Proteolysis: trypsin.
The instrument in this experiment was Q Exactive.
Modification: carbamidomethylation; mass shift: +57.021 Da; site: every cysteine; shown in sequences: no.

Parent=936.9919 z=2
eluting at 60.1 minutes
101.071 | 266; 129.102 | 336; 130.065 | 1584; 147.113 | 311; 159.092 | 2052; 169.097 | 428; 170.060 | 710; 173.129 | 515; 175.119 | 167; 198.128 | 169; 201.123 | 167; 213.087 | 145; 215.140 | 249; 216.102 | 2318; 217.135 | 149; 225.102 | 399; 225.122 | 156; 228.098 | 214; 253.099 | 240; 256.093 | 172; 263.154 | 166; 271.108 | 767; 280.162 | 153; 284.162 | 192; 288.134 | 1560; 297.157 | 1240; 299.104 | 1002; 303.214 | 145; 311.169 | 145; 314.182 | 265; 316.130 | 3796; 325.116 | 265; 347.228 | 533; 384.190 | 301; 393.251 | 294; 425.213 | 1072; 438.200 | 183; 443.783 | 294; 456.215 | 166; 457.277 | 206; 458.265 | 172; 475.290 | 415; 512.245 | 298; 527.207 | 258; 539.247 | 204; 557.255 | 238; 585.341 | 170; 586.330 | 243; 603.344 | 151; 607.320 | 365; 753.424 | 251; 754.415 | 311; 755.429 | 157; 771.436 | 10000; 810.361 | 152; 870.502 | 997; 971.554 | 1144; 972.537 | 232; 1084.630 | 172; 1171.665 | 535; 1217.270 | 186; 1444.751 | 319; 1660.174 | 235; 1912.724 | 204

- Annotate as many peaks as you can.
  147.113 y1 +K, 347.228 y3 +SL, 475.290 y4 +Q, 603.344 y5 +Q, 771.436 y7 +PA, 870.502 y8 +V, 971.554 y9 +T, 1084.630 y10 +L, 1171.665 y11 +S, 586.330 y11^2, 1444.751 y14 +DGT, 316.130 b2 +WE, 129.102 y1-H2O, 457.277 y4-H2O, 458.265 y4-NH3, 585.341 y5-H2O, 753.424 y7-H2O, 754.415 y7-NH3, 288.134 a2, 169.097 PA internal, 173.129 SL-CO internal, 201.123 SL internal, 215.140 LT internal, 297.157 PAQ internal, 425.213 PAQQ internal, 512.245 PAQQS internal, 101.071 imm(Q), 159.092 imm(W)

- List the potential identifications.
  WEIDGTSLTVPAQQSLK
Confidence: secure

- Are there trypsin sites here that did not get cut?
  No site was missed.

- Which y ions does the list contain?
  y1, y3, y4, y5, y7, y8, y9, y10, y11 and y14.

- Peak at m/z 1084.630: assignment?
  The annotation at m/z 1084.630 is y10, which stands for the last 10 residues (LTVPAQQSLK), charge 1+.